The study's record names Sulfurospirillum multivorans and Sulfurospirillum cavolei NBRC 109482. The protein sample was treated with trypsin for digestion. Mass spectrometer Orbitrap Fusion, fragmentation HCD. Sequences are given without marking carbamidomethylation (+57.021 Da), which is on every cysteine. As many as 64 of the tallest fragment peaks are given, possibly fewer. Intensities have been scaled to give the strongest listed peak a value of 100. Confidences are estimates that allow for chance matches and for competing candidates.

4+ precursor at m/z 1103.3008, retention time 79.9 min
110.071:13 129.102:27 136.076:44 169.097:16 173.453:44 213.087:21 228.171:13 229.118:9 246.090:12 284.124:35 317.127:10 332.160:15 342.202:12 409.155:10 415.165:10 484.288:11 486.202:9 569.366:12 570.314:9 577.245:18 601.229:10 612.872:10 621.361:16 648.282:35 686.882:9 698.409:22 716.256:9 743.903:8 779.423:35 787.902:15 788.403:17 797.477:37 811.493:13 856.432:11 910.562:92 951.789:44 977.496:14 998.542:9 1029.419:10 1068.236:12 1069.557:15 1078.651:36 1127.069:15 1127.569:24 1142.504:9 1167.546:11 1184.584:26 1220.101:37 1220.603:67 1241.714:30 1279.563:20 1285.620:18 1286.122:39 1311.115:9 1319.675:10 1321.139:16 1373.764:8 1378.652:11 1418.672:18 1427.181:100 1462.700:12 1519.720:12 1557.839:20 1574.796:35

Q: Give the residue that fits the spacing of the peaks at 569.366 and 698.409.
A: The spacing comes out at 129.043. That corresponds to glutamate (E), residue mass 129.043.

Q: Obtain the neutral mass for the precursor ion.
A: 4409.174 Da, which is the difference m/z − 1.00728 multiplied by 4.

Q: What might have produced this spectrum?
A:
1) VKVELEVLPAYMNAPDAMADDAIEIHPGTPNVYFTNHISK	near certain

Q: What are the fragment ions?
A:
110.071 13 immonium H
129.102 27 y1-H2O
136.076 44 immonium Y
169.097 16 internal PA
173.453 44 ?
213.087 21 internal PD
228.171 13 b2
229.118 9 internal VE
246.090 12 internal MN
284.124 35 internal APD
317.127 10 internal MNA
332.160 15 internal PAY
342.202 12 internal VEL
409.155 10 internal YMN
415.165 10 internal PDAM
484.288 11 y4
486.202 9 internal PDAMA
569.366 12 b5
570.314 9 ?
577.245 18 internal PAYMN
601.229 10 internal PDAMAD
612.872 10 ?
621.361 16 b11 2+
648.282 35 internal PAYMNA
686.882 9 b12 2+
698.409 22 b6
716.256 9 ?
743.903 8 b13 2+
779.423 35 b14 2+
787.902 15 y14 2+
788.403 17 y14 2+ M+1
797.477 37 b7
811.493 13 ?
856.432 11 y15 2+
910.562 92 b8
951.789 44 y26 3+
977.496 14 y17 2+
998.542 9 ?
1029.419 10 ?
1068.236 12 ?
1069.557 15 y19 2+
1078.651 36 b10
1127.069 15 y20 2+
1127.569 24 y20 2+ M+1
1142.504 9 ?
1167.546 11 y32 3+
1184.584 26 y21 2+
1220.101 37 y22 2+
1220.603 67 b23-NH3 2+
1241.714 30 b11
1279.563 20 ?
1285.620 18 y23 2+
1286.122 39 y23 2+ M+1
1311.115 9 ?
1319.675 10 y11
1321.139 16 y24 2+
1373.764 8 ?
1378.652 11 y25 2+
1418.672 18 ?
1427.181 100 y26 2+
1462.700 12 y27 2+
1519.720 12 y28 2+
1557.839 20 b14
1574.796 35 y14

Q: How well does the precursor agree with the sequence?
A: From the calculated m/z, 1103.3001, an error of +0.7 ppm follows.